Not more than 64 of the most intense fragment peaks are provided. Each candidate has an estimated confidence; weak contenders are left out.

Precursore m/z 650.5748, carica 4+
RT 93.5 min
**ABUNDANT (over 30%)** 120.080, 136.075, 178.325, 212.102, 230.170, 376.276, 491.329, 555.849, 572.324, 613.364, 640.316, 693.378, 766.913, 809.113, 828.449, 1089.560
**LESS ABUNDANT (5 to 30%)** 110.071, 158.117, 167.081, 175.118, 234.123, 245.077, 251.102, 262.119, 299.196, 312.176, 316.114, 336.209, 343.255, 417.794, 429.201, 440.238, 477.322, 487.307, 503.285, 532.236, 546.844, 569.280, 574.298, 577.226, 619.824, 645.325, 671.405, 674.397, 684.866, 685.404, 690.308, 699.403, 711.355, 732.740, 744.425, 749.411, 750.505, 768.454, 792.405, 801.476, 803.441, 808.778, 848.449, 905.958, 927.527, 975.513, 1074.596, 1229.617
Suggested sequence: NFDEALVDYFC[+57.0215]DEFK[+229.1629]TK[+229.1629] (0.99)
Modifications: carbamidomethylation on C11, a TMT 6/10/11-plex tag on K15 and a TMT 6/10/11-plex tag on K17
Formula: C113[13C]8H177N23[15N]2O36S
Precursor error: -0.7 ppm
Protein match: Heat shock 70 kDa protein 4L (HSPA4L, O95757)
Protein positions: 235-251
Organism: Homo sapiens
Precursor neutral mass: 2598.270 Da
Order taken from the database: N1-F2, D3-A5
Explained peaks:
y7(2+) 693.378
imm(F) 120.080
y6(2+) 613.364
imm(Y) 136.075
y5(2+) 555.849
whole tag 230.170
y8(2+) 766.913
y1 376.276
y4(2+) 491.329
y10(2+) 905.958
int. DEA 316.114
y3(2+) 417.794
y2 477.322
b5 577.226
y9(2+) 848.449
a2 234.123
b2 262.119
int. DE 245.077
b6 690.308
y5-H2O(2+) 546.844
int. DEAL 429.201
y7-NH3(2+) 684.866

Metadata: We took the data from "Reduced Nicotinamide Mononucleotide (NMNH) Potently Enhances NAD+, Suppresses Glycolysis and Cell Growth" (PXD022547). Species sampled: Homo sapiens. Recorded for this sample: material: cultured cells. Digestion was done with trypsin. Fragmentation was carried out by HCD, with Orbitrap Fusion Lumos as the instrument.